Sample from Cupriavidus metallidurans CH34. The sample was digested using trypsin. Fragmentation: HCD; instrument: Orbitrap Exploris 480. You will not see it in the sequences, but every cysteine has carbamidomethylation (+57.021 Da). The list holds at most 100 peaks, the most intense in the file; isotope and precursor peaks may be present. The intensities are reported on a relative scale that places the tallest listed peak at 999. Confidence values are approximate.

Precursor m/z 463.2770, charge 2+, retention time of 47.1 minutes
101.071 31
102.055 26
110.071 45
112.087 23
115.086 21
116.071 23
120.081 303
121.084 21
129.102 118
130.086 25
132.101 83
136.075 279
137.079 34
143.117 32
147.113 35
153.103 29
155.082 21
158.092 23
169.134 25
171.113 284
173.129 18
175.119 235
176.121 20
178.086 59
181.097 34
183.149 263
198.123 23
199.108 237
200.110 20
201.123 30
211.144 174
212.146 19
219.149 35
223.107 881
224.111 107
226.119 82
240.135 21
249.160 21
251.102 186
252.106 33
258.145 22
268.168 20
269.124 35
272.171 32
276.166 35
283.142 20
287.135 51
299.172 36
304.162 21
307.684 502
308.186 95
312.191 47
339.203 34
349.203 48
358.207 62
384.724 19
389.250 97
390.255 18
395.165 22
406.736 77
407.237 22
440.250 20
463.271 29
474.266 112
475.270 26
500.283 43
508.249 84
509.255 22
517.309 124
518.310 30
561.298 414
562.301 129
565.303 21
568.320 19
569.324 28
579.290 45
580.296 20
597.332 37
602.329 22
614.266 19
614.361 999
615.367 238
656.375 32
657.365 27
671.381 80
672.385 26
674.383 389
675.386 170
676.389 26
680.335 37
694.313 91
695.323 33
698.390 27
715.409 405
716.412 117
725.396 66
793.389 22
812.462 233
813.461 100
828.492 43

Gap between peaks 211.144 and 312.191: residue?
The interval measures 101.047 and matches threonine (T), residue mass 101.048.

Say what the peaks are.
175.12 -> y1+ +R, 276.17 -> y2+ +T, 389.25 -> y3+ +I, 517.31 -> y4+ +Q, 614.36 -> y5+ +P, 307.68 -> y5++, 715.41 -> y6+ +T, 358.21 -> y6++, 812.46 -> y7+ +P, 406.74 -> y7++, 211.14 -> b2+ +LP, 312.19 -> b3+ +T, 158.09 -> y1-NH3+, 500.28 -> y4-NH3+, 597.33 -> y5-NH3+, 299.17 -> y5-NH3++, 349.20 -> y6-H2O++, 183.15 -> a2+, 171.11 -> int PT-CO, 181.10 -> int PT-H2O, 198.12 -> int PQ-CO, 199.11 -> int PT, 226.12 -> int PQ, 339.20 -> int PQI, 440.25 -> int TPQI, 101.07 -> imm Q, 112.09 -> imm R-NH3, 176.12 -> y1+ isotope, 200.11 -> int PT isotope, 212.15 -> b2+ isotope, 308.19 -> y5++ isotope, 390.26 -> y3+ isotope, 407.24 -> y7++ isotope, 518.31 -> y4+ isotope, 615.37 -> y5+ isotope, 716.41 -> y6+ isotope, 813.46 -> y7+ isotope

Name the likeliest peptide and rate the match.
LPTPQITR [0.99]

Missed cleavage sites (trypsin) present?
Count: 0.

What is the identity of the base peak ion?
At m/z 614.361: y5+, corresponding to the last 5 residues (PQITR), charge 1+.

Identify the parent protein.
GTPase Der (der, Q1LLJ5), residues 357 to 364.

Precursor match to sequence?
The calculated value is m/z 463.2769, and the resulting error is +0.2 ppm.